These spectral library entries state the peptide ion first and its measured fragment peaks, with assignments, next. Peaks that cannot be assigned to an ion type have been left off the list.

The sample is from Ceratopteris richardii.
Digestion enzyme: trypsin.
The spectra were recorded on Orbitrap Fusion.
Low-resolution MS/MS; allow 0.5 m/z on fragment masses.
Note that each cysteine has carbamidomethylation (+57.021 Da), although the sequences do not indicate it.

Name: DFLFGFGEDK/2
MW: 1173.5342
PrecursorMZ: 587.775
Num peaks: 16
235.1 32 a2
263.1 54 b2
376.2 40 b3
377.1 13 b3 iso1
448.3 9 y4
457.0 16 y8 2+
523.1 31 b4
578.5 35 precursor-H2O 2+
595.4 8 y5
652.2 76 y6
653.3 14 y6 iso1
727.2 24 b6
784.2 12 b7
799.4 100 y7
800.3 53 y7 iso1
912.3 63 y8
Assignment confidence: very strong, 99%

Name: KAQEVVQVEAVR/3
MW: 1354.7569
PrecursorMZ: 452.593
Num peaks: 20
175.0 12 y1
274.2 11 y2
287.3 30 y5 2+
328.2 63 b3 or b6 2+
345.2 45 y3
351.3 72 y6 2+
441.7 99 b8 2+
474.2 100 y4
475.2 27 y4 iso1
506.4 40 b9 2+
556.3 66 b5
557.3 28 b5 iso1
573.3 97 y5
574.3 40 y5 iso1
655.3 56 b6
656.3 23 b6 iso1
701.3 38 y6
702.2 15 y6 iso1
783.4 39 b7
784.3 15 b7 iso1
Assignment confidence: very strong, 99%

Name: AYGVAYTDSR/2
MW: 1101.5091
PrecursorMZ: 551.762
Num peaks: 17
207.1 7 a2
363.2 25 a4
377.1 8 y3
391.2 24 b4
462.2 16 b5
478.2 7 y4
542.5 100 precursor-H2O 2+
625.1 10 b6
641.1 34 y5
642.3 8 y5 iso1
712.3 79 y6
713.2 37 y6 iso1
811.4 8 y7
812.5 4 y7 iso1
841.4 6 b8
868.3 44 y8
869.4 18 y8 iso1
Assignment confidence: very strong, 99%